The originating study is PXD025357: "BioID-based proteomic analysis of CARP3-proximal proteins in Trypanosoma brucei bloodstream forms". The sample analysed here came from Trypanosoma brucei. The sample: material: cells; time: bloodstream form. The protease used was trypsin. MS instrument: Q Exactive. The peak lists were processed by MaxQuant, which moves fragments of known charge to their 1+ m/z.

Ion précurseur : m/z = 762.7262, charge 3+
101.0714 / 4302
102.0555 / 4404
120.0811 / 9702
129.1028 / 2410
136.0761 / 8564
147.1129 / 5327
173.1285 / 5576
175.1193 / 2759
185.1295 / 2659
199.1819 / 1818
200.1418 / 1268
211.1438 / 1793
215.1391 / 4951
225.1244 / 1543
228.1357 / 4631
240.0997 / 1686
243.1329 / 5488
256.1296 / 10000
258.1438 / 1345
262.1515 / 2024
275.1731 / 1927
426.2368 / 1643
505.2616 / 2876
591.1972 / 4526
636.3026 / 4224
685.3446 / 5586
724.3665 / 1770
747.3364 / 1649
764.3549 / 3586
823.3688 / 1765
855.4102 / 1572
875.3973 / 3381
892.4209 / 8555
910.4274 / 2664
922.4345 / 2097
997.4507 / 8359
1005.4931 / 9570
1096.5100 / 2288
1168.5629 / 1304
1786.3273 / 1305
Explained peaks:
147.1129	y_1+
275.1731	y_2+
505.2616	y_4+
636.3026	y_5+
764.3549	y_6+
892.4209	y_7+
1005.4931	y_8+
243.1329	b_2+
855.4102	b_8+
1168.5629	b_11+
129.1028	y_1-H2O+
258.1438	y_2-NH3+
747.3364	y_6-NH3+
875.3973	y_7-NH3+
225.1244	b_2-H2O+
102.0555	a_1+
215.1391	a_2+
185.1295	internal-AL
228.1357	internal-IN
101.0714	immonium Q
Assignment: ELVGINNDLEALLQQMTEQK
Certainty: 99%
Modifications: none
Precursor mass error: -0.2 ppm
Bond coverage: 10 of 19
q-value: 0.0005
Protein match: Flagellar attachment zone protein 1 conserved domain-containing protein (Tb04.29M18.730, Q583I7)
Observed mass: 2285.157 Da